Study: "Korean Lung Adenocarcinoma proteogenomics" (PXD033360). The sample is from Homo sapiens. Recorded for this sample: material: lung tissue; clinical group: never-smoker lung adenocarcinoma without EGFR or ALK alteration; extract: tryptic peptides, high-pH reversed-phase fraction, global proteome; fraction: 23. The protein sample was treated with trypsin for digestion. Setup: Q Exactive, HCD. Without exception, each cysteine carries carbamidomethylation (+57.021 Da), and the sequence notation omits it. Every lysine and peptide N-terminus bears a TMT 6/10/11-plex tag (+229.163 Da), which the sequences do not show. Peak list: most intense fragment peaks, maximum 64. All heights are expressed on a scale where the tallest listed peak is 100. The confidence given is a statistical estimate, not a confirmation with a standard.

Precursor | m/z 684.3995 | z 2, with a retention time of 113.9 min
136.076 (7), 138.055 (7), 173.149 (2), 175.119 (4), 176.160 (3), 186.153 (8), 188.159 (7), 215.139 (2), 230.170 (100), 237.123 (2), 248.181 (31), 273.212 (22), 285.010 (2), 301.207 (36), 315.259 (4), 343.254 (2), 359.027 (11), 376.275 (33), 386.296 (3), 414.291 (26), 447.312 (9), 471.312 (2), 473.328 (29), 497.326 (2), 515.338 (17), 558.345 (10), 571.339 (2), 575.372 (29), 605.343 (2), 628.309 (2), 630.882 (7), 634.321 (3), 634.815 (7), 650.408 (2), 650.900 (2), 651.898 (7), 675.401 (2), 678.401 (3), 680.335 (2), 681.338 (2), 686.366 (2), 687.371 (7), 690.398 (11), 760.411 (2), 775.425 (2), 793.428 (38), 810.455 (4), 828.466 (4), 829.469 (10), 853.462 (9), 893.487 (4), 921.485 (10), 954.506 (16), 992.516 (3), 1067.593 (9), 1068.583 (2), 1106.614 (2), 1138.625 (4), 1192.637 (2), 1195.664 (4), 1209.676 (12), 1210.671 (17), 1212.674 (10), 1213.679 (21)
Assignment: ALTYDQAK
Probability correct: 99%
Modifications: only the fixed ones; Error: -1.3 ppm; Bonds covered: 7 of 7; From protein: Replication factor C subunit 1 (RFC1, P35251); Protein positions: 827-834; Species: Homo sapiens; Neutral mass: 1366.784 Da
Peak labels:
immonium Y	136.076
int(LT)	215.139
intact tag	230.170
a1+	273.212
b1+	301.207
y1+	376.275
a2+	386.296
b2+	414.291
y2+	447.312
b3-H2O+	497.326
b3+	515.338
y3-NH3+	558.345
y3+	575.372
a4+	650.408
precursor-H2O++	675.401
b4+	678.401
y4+	690.398
b5-H2O+	775.425
b5+	793.428
y5+	853.462
a6+	893.487
b6+	921.485
y6+	954.506
b7+	992.516
y7+	1067.593